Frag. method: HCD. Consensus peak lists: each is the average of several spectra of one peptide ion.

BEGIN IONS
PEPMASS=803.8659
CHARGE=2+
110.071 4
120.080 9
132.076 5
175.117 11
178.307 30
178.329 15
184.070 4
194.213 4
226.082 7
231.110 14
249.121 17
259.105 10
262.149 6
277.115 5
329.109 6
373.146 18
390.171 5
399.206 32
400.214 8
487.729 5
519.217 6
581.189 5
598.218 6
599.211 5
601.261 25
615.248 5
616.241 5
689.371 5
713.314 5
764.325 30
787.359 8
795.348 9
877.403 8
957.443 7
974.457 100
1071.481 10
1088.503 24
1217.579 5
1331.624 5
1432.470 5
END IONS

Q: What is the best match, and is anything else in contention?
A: EFNQNPLYSDHSR - confident, 99%

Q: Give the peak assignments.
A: imm(H) at 110.071 | imm(F) at 120.080 | y1+ at 175.117 | a2+ at 249.121 | b2-H2O+ at 259.105 | y2+ at 262.149 | b2+ at 277.115 | b3-H2O+ at 373.146 | internal FNQ at 390.171 | y3+ at 399.206 | y3+ M+1 at 400.214 | y8++ at 487.729 | b4+ at 519.217 | y5+ at 601.261 | b5-H2O+ at 615.248 | internal PLYSDH at 713.314 | y6+ at 764.325 | prec-NH3++ at 795.348 | y7+ at 877.403 | y8-NH3+ at 957.443 | y8+ at 974.457 | y9-NH3+ at 1071.481 | y9+ at 1088.503

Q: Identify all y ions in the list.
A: y1, y2, y3, y5, y6, y7, y8 and y9.

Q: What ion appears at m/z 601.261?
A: The m/z 601.261 peak is y5+, meaning the last 5 residues (SDHSR), charge 1+.

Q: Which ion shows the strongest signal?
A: What appears at m/z 974.457 is y8+, namely the last 8 residues (PLYSDHSR), charge 1+.